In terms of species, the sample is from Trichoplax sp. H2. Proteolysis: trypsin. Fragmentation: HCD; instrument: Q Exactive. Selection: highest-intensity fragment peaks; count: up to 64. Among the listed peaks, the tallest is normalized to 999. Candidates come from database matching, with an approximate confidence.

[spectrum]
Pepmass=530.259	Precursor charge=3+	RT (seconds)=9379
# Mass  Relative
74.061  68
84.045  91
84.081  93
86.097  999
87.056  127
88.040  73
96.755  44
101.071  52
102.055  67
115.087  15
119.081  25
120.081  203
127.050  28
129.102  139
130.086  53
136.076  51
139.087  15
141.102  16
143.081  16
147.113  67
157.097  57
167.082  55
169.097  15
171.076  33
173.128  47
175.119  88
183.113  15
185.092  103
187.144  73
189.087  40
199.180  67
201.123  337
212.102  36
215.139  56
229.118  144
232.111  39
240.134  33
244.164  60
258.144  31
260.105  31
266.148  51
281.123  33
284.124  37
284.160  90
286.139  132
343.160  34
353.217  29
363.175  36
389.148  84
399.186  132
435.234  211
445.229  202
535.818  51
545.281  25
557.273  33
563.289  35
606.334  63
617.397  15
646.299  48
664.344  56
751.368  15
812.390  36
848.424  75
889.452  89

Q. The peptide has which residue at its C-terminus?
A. R (arginine).

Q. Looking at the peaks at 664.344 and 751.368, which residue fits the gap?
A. That is a gap of 87.024, so it matches serine (S) (residue mass 87.032).

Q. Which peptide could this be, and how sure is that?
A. {"DLNPSVDPSTQPYR": 0.99}

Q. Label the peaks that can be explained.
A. 74.061 (imm(T)); 84.045 (imm(Q-NH3)); 86.097 (imm(L/I)); 87.056 (imm(N)); 88.040 (a1+); 101.071 (imm(Q)); 136.076 (imm(Y)); 157.097 (internal-PS-CO); 167.082 (internal-PS-H2O); 171.076 (internal-ST-H2O); 175.119 (y1+); 185.092 (internal-PS); 189.087 (internal-ST); 201.123 (a2+); 212.102 (internal-NP); 229.118 (b2+); 266.148 (internal-PSV-H2O); 284.160 (internal-PSV); 286.139 (internal-PST); 343.160 (b3+); 399.186 (internal-PSVD); 435.234 (y3+); 545.281 (y4-H2O+); 563.289 (y4+); 664.344 (y5+); 751.368 (y6+); 848.424 (y7+)

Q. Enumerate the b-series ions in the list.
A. b2 and b3.

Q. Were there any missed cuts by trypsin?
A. Count: 0.

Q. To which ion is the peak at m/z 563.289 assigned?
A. The m/z 563.289 peak is y4+, meaning the last 4 residues (QPYR), charge 1+.

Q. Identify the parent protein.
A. Aminopeptidase (TRIADDRAFT_63531, B3RHX6, Trichoplax adhaerens), residues 598 to 611.